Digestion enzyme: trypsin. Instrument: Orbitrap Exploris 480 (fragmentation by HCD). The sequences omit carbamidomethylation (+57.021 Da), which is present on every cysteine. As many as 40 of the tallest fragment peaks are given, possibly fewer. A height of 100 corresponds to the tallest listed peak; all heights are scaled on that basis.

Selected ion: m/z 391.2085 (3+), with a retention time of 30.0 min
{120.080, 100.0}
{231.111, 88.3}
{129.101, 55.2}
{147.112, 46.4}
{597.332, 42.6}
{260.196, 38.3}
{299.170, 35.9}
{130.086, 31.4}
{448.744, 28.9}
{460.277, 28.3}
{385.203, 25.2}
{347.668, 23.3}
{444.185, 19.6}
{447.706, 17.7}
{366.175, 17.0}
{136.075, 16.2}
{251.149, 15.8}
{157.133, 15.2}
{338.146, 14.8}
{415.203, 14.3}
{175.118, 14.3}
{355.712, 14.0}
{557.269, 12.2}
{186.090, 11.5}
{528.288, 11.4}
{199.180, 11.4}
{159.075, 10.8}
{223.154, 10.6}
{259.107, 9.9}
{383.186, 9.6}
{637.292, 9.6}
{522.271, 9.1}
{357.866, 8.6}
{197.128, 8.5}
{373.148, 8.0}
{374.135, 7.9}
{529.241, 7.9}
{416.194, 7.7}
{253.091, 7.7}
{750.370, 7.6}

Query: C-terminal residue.
Lysine (K)

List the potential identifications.
QFDAIHAELK
Chance of being right: 0.99

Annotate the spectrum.
147.112 [y1], 260.196 [y2], 460.277 [y4], 597.332 [y5], 299.170 [y5++], 355.712 [y6++], 448.744 [y8++], 522.271 [y9++], 129.101 [y1-H2O], 130.086 [y1-NH3], 259.107 [b2-NH3], 373.148 [b3-H2O], 374.135 [b3-NH3], 444.185 [b4-H2O], 557.269 [b5-H2O], 347.668 [b6-H2O++], 383.186 [b7-H2O++], 447.706 [b8-H2O++], 385.203 [prec-H2O+++], 223.154 [internal IH-CO], 251.149 [internal IH], 338.146 [internal HAE], 120.080 [immonium F]

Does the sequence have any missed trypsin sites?
No, none.